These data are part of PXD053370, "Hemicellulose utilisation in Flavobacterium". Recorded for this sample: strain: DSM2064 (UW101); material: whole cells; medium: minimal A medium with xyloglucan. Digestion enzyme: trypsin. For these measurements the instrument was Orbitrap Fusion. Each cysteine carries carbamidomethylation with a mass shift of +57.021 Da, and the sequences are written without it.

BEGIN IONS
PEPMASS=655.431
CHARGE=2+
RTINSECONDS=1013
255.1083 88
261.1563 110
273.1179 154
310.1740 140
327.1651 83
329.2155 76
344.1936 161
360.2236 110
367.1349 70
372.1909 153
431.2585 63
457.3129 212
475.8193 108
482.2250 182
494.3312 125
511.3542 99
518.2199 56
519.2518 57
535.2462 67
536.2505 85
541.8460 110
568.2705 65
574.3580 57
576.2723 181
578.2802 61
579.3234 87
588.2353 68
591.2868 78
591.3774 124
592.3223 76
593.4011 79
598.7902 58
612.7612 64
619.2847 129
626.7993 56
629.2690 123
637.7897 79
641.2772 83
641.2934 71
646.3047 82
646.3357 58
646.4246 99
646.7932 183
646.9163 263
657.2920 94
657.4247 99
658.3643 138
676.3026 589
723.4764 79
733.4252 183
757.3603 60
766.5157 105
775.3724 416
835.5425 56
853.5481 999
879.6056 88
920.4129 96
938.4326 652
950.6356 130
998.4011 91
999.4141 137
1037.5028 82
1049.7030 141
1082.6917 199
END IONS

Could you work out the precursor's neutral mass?
Using (m/z − 1.00728) × 2, the mass is 1308.847 Da.

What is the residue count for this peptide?
The peptide is 12 residues long.

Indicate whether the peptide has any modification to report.
No, there is none to report.

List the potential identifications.
KVTKPVLLAVNK
How sure: 0.99
Runners-up: none

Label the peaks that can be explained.
y(2)+	261.1563
b(3)+	329.2155
y(3)+	360.2236
y(4)+	431.2585
b(4)+	457.3129
b(9)++	475.8193
internal-PVLLA	494.3312
y(10)++	541.8460
y(11)++	591.3774
internal-PVLLAV	593.4011
prec-H2O++	646.4246
prec-NH3++	646.9163
y(6)+	657.4247
b(7)+	766.5157
y(8)+	853.5481
b(8)+	879.6056
b(9)+	950.6356
b(10)+	1049.7030
y(10)+	1082.6917

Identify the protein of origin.
GTPase Der (der, A0A2D0AI45, Flavobacterium columnare), residues 109 to 120 (other genes whose proteins hold it: 1).